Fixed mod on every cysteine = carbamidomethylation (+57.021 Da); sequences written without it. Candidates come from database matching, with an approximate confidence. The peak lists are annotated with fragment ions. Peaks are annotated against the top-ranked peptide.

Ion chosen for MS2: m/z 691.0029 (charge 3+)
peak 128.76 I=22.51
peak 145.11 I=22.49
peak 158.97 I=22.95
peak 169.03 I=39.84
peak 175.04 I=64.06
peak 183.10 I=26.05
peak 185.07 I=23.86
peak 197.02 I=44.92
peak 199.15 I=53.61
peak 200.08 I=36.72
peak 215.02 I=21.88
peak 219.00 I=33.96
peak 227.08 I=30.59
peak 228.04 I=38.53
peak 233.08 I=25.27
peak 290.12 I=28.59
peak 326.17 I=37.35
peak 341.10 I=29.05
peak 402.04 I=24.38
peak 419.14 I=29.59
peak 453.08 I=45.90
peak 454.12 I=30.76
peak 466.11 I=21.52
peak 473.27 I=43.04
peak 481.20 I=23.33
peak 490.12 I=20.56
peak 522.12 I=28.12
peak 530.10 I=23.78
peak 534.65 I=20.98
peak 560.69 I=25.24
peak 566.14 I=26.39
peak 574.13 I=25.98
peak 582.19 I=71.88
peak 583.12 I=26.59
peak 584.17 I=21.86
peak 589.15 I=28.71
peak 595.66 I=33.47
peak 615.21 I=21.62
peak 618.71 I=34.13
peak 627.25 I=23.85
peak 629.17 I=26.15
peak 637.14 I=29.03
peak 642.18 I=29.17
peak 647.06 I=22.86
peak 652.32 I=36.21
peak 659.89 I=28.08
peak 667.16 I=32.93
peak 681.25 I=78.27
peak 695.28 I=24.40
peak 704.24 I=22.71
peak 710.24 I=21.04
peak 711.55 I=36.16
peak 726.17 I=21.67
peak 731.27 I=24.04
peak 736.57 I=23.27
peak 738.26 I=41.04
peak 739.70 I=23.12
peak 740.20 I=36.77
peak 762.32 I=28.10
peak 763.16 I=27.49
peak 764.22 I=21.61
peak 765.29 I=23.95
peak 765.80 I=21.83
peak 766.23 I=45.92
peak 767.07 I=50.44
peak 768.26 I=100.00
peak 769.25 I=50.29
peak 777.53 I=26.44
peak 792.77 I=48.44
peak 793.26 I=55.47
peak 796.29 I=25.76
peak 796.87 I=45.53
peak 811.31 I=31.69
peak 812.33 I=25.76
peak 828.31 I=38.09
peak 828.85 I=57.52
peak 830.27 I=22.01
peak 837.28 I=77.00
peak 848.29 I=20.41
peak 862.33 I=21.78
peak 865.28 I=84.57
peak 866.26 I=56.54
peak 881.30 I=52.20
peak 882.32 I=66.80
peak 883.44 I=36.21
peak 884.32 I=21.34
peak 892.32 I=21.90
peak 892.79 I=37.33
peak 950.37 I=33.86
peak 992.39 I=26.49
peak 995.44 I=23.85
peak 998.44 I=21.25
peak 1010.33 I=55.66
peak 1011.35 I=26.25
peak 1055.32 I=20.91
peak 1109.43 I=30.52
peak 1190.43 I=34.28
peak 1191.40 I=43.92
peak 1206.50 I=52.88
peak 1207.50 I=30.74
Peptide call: none found

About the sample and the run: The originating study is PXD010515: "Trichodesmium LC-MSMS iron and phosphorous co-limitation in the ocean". The origin of the sample is Trichodesmium erythraeum IMS101. Recorded for this sample: strain: IMS101. Proteins were subjected to digestion with trypsin. The instrument in this experiment was Orbitrap Fusion. MS2 resolution: low (0.5 m/z tolerance).